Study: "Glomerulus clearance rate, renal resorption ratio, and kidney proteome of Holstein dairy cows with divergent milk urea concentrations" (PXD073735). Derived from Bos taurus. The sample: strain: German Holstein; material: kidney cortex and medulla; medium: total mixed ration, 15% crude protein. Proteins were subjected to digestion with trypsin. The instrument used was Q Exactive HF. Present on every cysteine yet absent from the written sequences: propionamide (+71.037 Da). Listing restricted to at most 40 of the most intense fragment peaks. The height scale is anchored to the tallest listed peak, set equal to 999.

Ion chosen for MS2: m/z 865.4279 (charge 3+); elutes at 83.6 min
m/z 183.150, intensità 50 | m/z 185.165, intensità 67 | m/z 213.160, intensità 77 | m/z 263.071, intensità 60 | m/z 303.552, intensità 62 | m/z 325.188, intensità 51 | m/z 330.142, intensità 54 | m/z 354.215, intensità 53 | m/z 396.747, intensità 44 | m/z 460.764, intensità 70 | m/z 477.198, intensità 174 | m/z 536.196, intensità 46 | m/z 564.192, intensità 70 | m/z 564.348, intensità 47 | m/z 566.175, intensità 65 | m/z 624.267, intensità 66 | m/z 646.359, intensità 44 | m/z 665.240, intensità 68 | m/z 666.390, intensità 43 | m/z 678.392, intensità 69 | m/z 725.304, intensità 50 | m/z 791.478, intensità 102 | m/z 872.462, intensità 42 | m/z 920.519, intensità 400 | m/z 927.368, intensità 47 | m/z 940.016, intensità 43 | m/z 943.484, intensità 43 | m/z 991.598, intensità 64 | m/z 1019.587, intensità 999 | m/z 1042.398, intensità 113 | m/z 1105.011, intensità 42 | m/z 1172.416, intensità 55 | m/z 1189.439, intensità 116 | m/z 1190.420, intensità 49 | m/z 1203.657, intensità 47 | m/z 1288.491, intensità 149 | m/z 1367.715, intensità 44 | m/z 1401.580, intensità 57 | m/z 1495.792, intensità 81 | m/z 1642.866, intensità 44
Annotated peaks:
354.215	b4
564.348	b6
678.392	b7
791.478	b8
920.519	b9
460.764	b9^2+
1019.587	b10
1203.657	b12
1495.792	b14
1642.866	b15
872.462	b16^2+
991.598	a10
185.165	int(VI-CO)
213.160	int(VI)
263.071	int(DM(ox))
325.188	int(PLN)
477.198	int(PSYE)
624.267	int(PSYEF)
Peptide call: KGPAPLNLEVPSYEFTSDDM(ox)VIVG
Probability correct: 0.90
Modifications: oxidation on M20 | Elemental formula: C116H180N26O39S | Calculated mass: 2593.2622 Da | Precursor error: -0.1 ppm | Explained intensity: 65% | Bond coverage: 10 of 23 | From protein: Cytochrome b-c1 complex subunit Rieske, mitochondrial (UQCRFS1, P13272) | Residues: 251-274 | Organism: Bos taurus | Neutral mass: 2593.262 Da | Residues whose order the peaks leave open: K1-A4, P5-L6, P11-S12, Y13-E14, S17-G24